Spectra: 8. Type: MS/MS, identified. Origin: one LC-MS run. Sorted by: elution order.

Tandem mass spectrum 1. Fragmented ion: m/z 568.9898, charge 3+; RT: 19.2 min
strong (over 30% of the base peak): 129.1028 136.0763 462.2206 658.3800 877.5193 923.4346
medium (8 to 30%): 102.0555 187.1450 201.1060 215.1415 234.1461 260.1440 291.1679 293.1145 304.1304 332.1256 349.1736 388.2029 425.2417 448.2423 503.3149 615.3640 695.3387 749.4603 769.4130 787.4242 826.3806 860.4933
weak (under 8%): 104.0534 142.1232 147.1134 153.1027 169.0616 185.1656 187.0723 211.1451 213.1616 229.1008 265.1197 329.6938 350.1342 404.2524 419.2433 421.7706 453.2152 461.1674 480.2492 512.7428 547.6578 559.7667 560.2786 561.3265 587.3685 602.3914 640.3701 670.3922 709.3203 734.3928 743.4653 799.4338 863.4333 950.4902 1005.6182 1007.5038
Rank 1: RVYPVKVEGM[Oxidation]LIER (0.90)
Labelled peaks: imm. Y = 136.08, imm. E = 102.06, b(5)+ = 615.36, imm. M = 104.05, y(7)-CH4SO+ = 799.43, parent-CH4SO+++ = 547.66, y(7)+ = 863.43, a(5)+ = 587.37, b(6)+ = 743.47, y(6)+ = 734.39, b(3)+ = 419.24, b(7)++ = 421.77, y(6)-CH4SO+ = 670.39
Probable second peptide in the scan: MKQFVVISGK, 2+, precursor 568.83. Ions: y(1)+ = 147.11, b(2)+ = 260.14, y(3)+ = 291.17, b(3)+ = 388.20, y(4)+ = 404.25, y(6)+ = 602.39, y(7)+ = 749.46, y(8)+ = 877.52, y(9)+ = 1005.62

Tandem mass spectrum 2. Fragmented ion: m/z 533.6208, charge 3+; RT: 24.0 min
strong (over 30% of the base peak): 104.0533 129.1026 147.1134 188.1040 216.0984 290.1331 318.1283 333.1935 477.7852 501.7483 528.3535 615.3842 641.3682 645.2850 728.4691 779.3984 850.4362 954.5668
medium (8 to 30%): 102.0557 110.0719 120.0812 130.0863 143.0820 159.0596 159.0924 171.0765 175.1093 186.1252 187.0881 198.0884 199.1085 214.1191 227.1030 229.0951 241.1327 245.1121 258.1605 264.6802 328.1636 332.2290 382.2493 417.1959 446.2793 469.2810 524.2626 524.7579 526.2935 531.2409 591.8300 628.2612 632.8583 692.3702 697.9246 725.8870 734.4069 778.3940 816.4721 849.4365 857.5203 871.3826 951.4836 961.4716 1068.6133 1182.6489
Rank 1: MWVNNPELSPVGKK (0.99)
Labelled peaks: a(2)+ = 290.13, y(7)+ = 728.47, y(9)+ = 954.57, imm. M = 104.05, y(5)+ = 528.35, b(5)+ = 645.29, y(9)++ = 477.79, y(6)+ = 615.38, b(2)+ = 318.13, y(1)+ = 147.11, y(1)-H2O+ = 129.10, y(12)++ = 641.37, imm. W = 159.09, internal VN = 214.12, internal PE = 227.10, y(1)-NH3+ = 130.09, y(8)+ = 857.52, y(3)+ = 332.23, y(11)+ = 1182.65, y(13)++ = 734.41, internal VNN = 328.16, y(11)++ = 591.83, imm. E = 102.06, internal GK = 186.13, y(5)++ = 264.68, internal PVGK = 382.25, y(10)+ = 1068.61, b(5)-NH3+ = 628.26, y(13)-NH3++ = 725.89, b(3)+ = 417.20, y(12)-NH3++ = 632.86, internal NN = 229.10, y(10)-NH3++ = 526.29, b(4)+ = 531.24, b(7)+ = 871.38, internal PE-CO = 199.11

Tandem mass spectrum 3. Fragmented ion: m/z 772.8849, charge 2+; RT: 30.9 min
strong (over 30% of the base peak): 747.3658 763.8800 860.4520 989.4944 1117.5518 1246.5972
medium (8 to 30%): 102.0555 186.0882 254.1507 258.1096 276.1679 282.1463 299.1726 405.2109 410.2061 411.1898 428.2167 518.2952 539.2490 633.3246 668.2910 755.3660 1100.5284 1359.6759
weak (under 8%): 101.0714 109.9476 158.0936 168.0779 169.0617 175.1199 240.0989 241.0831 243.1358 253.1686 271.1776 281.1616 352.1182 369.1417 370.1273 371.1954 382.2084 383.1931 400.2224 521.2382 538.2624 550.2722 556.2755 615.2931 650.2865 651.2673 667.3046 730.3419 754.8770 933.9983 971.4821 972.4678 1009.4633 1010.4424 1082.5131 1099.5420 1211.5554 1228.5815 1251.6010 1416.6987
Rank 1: QGIEQELNDLETR (0.99)
Labelled peaks: parent-H2O++ = 763.88, y(8)+ = 989.49, y(10)+ = 1246.60, y(7)+ = 860.45, y(6)+ = 747.37, y(9)+ = 1117.55, b(3)+ = 299.17, y(4)+ = 518.30, b(2)+ = 186.09, y(2)+ = 276.17, y(5)+ = 633.32, y(9)-NH3+ = 1100.53, b(4)-NH3+ = 411.19, b(3)-NH3+ = 282.15, y(3)+ = 405.21, b(6)-NH3+ = 668.29, b(4)-H2O+ = 410.21, b(4)+ = 428.22, internal EQ = 258.11, b(5)-NH3+ = 539.25, imm. E = 102.06, y(11)+ = 1359.68, y(10)-H2O+ = 1228.58, y(12)+ = 1416.70, y(1)+ = 175.12, y(8)-H2O+ = 971.48, internal EQ-H2O = 240.10, y(9)-H2O++ = 550.27, b(9)-H2O+ = 1009.46, b(2)-H2O+ = 168.08, internal IE = 243.14, a(1)+ = 101.07, y(8)-NH3+ = 972.47, b(3)-H2O+ = 281.16, y(9)-H2O+ = 1099.54, b(6)-H2O+ = 667.30, a(3)+ = 271.18, b(5)-H2O+ = 538.26, a(2)+ = 158.09, internal IEQ = 371.20, b(2)-NH3+ = 169.06, y(6)-NH3+ = 730.34, b(11)-H2O+ = 1251.60, y(10)-NH3++ = 615.29, b(5)+ = 556.28, b(9)-NH3+ = 1010.44, a(4)+ = 400.22

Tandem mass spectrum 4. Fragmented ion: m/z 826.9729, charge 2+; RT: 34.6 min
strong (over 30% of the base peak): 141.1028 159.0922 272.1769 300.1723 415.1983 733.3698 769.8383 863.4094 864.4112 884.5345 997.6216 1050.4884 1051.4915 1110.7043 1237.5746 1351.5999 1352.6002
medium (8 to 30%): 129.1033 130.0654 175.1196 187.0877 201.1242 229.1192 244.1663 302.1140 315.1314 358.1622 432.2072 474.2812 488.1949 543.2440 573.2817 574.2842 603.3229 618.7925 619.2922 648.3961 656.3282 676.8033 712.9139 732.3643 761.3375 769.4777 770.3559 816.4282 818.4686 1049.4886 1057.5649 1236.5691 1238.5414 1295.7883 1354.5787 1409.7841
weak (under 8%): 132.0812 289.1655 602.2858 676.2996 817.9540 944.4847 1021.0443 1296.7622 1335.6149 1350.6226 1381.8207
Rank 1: DLEGQLLGGSGLRIPK (0.90)
Labelled peaks: y(9)+ = 884.53, y(10)+ = 997.62, y(11)+ = 1110.70, y(2)+ = 244.17, b(6)+ = 656.33, y(13)++ = 648.40, a(2)+ = 201.12, b(2)+ = 229.12, y(14)++ = 712.91, b(5)+ = 543.24, b(3)+ = 358.16, b(14)+ = 1409.78, y(13)+ = 1295.79, y(1)-H2O+ = 129.10, internal EGQ = 315.13
Probable second peptide in the scan: IWDWWMEEGKNR, 2+, precursor 825.38. Ions: y(1)+ = 175.12, y(2)+ = 289.17, b(2)+ = 300.17, b(3)+ = 415.20, y(4)+ = 474.28, y(5)+ = 603.32, y(6)+ = 732.36, y(7)+ = 863.41, y(8)+ = 1049.49

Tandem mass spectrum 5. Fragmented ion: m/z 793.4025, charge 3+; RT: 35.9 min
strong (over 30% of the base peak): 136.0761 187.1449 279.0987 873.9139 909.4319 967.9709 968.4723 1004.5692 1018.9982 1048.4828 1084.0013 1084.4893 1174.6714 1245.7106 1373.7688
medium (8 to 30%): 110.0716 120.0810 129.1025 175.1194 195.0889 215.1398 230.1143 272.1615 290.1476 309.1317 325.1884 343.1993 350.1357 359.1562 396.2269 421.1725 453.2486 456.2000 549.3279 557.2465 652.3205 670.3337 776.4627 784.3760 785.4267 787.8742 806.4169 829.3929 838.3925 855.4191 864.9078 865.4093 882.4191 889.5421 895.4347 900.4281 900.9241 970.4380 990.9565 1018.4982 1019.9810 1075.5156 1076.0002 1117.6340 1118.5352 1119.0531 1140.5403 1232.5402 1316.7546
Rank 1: AASITPEFMTRLDEAGIAVDDR (0.90)
Labelled peaks: y(17)++ = 967.97, y(18)++ = 1018.50, b(4)+ = 343.20, y(2)+ = 290.15, imm. F = 120.08, b(3)+ = 230.11, b(4)-H2O+ = 325.19, y(1)+ = 175.12

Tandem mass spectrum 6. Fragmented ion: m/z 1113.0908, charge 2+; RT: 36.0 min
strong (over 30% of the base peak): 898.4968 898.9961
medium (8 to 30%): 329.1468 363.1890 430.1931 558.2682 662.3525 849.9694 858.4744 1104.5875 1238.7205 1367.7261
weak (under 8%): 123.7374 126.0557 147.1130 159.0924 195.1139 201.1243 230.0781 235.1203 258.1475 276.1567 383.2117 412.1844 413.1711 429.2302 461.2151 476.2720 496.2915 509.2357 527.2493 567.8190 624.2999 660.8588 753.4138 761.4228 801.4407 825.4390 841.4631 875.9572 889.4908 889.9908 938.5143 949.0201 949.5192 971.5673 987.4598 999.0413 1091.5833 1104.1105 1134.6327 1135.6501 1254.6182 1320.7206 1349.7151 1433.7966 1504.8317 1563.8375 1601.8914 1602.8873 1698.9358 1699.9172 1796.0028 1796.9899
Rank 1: NDVTPPPHEPGLLPVWLSEK (0.99)
Labelled peaks: y(16)++ M+1 = 899.00, y(16)++ = 898.50, y(11)+ = 1238.72, y(7)+ = 858.47, y(15)++ = 849.97, y(3)+ = 363.19, b(4)+ = 430.19, b(3)+ = 329.15, y(5)+ = 662.35, internal PPPHE = 558.27, parent-NH3++ = 1104.59, y(17)++ M+1 = 949.52, b(2)+ = 230.08, b(9)+ = 987.46, y(4)+ = 476.27, y(14)++ = 801.44, y(16)+ = 1796.00, y(17)++ = 949.02, y(14)+ M+1 = 1602.89, b(4)-H2O+ = 412.18, y(14)+ = 1601.89, y(15)+ = 1698.94, imm. W = 159.09, b(5)-H2O+ = 509.24, b(5)+ = 527.25, y(1)+ = 147.11, b(15)+ = 1563.84, y(8)+ = 971.57, y(16)-NH3++ = 889.99, y(2)+ = 276.16, b(4)-NH3+ = 413.17, internal PVW = 383.21, internal PPHE = 461.22, y(13)+ = 1504.83, internal PH = 235.12, y(15)-NH3++ = 841.46, b(12)+ = 1254.62, y(2)-H2O+ = 258.15, y(16)-H2O++ = 889.49, internal VT = 201.12, internal PP = 195.11, b(6)+ = 624.30, internal LPVW = 496.29, y(6)+ = 761.42

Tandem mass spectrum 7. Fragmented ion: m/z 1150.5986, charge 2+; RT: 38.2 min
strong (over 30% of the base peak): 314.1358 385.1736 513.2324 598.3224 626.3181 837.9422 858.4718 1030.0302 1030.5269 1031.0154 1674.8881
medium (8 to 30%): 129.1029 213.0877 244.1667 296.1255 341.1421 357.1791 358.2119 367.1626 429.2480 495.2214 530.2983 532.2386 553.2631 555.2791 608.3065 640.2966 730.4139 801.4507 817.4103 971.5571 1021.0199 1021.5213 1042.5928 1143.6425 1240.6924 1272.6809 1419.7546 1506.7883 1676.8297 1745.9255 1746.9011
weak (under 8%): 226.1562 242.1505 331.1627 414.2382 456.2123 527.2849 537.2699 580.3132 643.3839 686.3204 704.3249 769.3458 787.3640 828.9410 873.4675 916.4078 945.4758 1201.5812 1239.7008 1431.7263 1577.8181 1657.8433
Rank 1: AGIPDTAPASFETALGASLTANPK (0.99)
Labelled peaks: y(21)++ M+1 = 1030.53, y(17)+ = 1674.89, y(21)++ = 1030.03, y(9)+ = 858.47, internal PDTA = 385.17, internal PDT = 314.14, b(7)+ = 626.32, a(7)+ = 598.32, y(17)++ = 837.94, y(2)+ = 244.17, y(10)+ = 971.56, y(12)+ = 1143.64, y(13)+ = 1272.68, internal PDT-H2O = 296.13, y(14)+ = 1419.75, y(21)-NH3++ = 1021.52, b(7)-H2O+ = 608.31, y(11)+ = 1042.59, internal PD = 213.09, y(7)+ = 730.41, y(15)+ = 1506.79, y(21)-H2O++ = 1021.02, y(3)+ = 358.21, y(5)+ = 530.30, y(1)-H2O+ = 129.10, b(6)+ = 555.28, y(8)+ = 801.45, y(18)+ = 1745.93, internal PDTAPA = 553.26, y(4)+ = 429.25, y(6)+ = 643.38, a(6)+ = 527.28, y(18)++ = 873.47, b(6)-H2O+ = 537.27, b(3)+ = 242.15, y(16)+ = 1577.82, y(17)-H2O++ = 828.94, y(17)-NH3+ = 1657.84, y(2)-H2O+ = 226.16

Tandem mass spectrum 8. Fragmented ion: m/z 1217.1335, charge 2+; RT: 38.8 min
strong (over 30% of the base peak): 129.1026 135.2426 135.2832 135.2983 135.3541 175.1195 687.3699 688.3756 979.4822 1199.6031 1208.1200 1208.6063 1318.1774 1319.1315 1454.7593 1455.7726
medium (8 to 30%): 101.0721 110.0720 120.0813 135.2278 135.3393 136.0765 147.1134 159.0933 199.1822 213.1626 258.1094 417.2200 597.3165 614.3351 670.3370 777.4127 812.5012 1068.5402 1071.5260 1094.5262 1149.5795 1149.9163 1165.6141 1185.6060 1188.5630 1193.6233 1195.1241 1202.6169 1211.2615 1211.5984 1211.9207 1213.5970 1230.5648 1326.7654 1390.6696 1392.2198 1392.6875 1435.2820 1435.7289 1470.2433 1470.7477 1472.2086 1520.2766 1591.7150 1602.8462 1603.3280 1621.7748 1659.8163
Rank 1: LLGLTGTRPMIGEDAMYPVGWR (0.90)
Labelled peaks: y(8)+ = 979.48, parent-NH3++ = 1208.61, y(1)+ = 175.12, b(14)+ M+1 = 1455.77, b(14)+ = 1454.76, parent-H2O++ = 1208.12, imm. Y = 136.08, y(5)-NH3+ = 597.32, y(5)+ = 614.34, b(8)+ = 812.50, y(14)+ = 1621.77, a(2)+ = 199.18, y(9)+ = 1094.53, imm. W = 159.09, y(6)+ = 777.41

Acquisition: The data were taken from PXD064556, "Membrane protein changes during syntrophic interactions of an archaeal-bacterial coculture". Species listed for the study: Nitratidesulfovibrio vulgaris str. Hildenborough and Methanococcus maripaludis S2. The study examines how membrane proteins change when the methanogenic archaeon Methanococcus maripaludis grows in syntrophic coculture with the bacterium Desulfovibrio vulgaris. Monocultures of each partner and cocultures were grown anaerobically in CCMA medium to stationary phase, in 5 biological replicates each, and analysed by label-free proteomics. The sample: material: whole cells; medium: CCMA medium, anaerobic, 37 °C; time: stationary phase. The digesting enzyme was trypsin. Spectra from Orbitrap Exploris 480, fragmentation method HCD.